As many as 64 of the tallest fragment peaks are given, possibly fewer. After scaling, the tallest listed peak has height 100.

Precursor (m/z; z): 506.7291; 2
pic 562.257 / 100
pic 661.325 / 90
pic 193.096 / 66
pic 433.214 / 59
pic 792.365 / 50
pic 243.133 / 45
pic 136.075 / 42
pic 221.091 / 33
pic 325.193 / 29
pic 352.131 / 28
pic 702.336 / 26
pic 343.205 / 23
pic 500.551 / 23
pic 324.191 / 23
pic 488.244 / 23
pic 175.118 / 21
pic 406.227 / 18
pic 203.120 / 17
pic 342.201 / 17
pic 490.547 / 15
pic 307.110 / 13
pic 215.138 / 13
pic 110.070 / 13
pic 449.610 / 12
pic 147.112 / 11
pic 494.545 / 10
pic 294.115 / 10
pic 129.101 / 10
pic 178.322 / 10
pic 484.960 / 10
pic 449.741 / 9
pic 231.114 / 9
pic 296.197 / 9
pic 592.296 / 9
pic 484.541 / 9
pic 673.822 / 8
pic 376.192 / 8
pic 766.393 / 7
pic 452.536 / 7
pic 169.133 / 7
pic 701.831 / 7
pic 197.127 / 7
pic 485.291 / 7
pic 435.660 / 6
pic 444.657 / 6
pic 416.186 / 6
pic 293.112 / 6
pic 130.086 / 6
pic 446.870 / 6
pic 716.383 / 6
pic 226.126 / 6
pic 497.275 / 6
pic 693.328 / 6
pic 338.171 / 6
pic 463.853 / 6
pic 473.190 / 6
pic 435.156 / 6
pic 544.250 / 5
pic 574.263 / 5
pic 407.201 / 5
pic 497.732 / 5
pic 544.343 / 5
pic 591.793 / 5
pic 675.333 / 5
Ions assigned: y1 +R 175.118, y4 +GGS 376.192, y5 +G 433.214, y6 +E 562.257, y7 +V 661.325, y8 +M 792.365, b2 +GY 221.091, b3 +M 352.131, y5-NH3 416.186, y6-H2O 544.250, a2 193.096, MV-CO internal 203.120, MV internal 231.114, Y immonium 136.075
Proposed peptides: {"GYMVEGGGSR": "99%"}
Elemental formula: C41H65N13O15S
Calculated mass: 1011.4444 Da
Precursor mass error: -0.7 ppm
Explained intensity: 49%
Bond coverage: 6 of 9
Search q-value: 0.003
Neutral mass: 1011.444 Da
Peptide ends: one end was not made by the enzyme
Residues the ladder does not order: G1-Y2, G7-S9

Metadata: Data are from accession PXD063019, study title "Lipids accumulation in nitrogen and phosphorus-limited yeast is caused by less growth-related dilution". Species in the dataset: Yarrowia lipolytica and Rhodotorula toruloides. Proteins were cut into peptides with trypsin. The technique used to fragment the peptides was HCD.